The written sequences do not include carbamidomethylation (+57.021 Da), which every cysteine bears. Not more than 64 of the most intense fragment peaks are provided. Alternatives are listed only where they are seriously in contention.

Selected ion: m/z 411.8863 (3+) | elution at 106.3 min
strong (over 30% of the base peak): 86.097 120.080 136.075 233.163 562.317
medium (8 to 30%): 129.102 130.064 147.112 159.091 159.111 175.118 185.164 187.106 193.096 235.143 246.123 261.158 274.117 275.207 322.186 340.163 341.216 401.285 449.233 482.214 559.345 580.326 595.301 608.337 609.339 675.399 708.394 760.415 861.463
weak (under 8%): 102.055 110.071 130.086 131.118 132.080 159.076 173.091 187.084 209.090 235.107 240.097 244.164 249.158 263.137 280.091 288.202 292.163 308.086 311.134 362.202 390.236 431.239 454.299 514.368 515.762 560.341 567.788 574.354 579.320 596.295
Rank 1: VSWTGEALDKK [0.98]
PTMs: none | Elemental formula: C55H88N14O18 | Theoretical neutral mass: 1232.6401 Da | Error: -2.5 ppm | Explained intensity: 28% | Order taken from the database: G5-E6, A7-L8
Peak assignments:
147.112,y1
275.207,y2
390.236,y3
574.354,y5
760.415,y7
861.463,y8
431.239,y8²⁺
567.788,y10²⁺
187.106,b2
129.102,y1-H2O
130.086,y1-NH3
515.762,y9-NH3²⁺
159.111,a2
86.097,immonium L/I
102.055,immonium E
159.091,immonium W

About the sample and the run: The digesting enzyme was trypsin. The peptide ions were fragmented by HCD; the mass spectrometer was Q Exactive.